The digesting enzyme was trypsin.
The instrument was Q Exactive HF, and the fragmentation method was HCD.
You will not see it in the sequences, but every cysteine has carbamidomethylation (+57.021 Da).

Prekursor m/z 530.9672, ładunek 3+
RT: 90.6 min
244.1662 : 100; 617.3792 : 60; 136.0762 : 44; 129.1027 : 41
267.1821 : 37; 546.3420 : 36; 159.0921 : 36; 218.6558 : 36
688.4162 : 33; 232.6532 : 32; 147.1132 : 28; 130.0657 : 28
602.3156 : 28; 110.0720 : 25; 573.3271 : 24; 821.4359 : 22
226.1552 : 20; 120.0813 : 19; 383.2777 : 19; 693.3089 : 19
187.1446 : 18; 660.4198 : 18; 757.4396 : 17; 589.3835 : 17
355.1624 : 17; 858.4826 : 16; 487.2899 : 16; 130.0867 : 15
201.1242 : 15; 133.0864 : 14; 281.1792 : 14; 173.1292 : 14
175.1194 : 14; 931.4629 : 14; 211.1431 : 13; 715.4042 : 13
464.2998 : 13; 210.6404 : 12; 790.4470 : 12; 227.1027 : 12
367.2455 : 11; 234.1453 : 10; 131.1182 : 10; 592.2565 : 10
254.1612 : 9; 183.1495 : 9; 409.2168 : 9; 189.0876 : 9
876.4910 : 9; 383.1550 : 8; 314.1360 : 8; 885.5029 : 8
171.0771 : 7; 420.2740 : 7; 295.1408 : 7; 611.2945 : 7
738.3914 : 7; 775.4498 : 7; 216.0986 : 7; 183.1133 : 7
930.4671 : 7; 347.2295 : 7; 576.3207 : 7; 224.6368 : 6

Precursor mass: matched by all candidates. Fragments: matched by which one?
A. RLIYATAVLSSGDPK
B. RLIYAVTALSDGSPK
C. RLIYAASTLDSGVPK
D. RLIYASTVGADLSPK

Answer C: RLIYAASTLDSGVPK. b and y ions that find a matching peak: 5 for A, 5 for B, 11 for C and 5 for D.

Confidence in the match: 0.99
Fragment annotation:
y2	244.1662
b5	617.3792
immonium Y	136.0762
y1-H2O	129.1027
b4	546.3420
b6	688.4162
y1	147.1132
y6	602.3156
y2-H2O	226.1552
b3	383.2777
a6	660.4198
b7-H2O	757.4396
a5	589.3835
b8-H2O	858.4826
y5	487.2899
y1-NH3	130.0867
y7	715.4042
b8	876.4910
b7	775.4498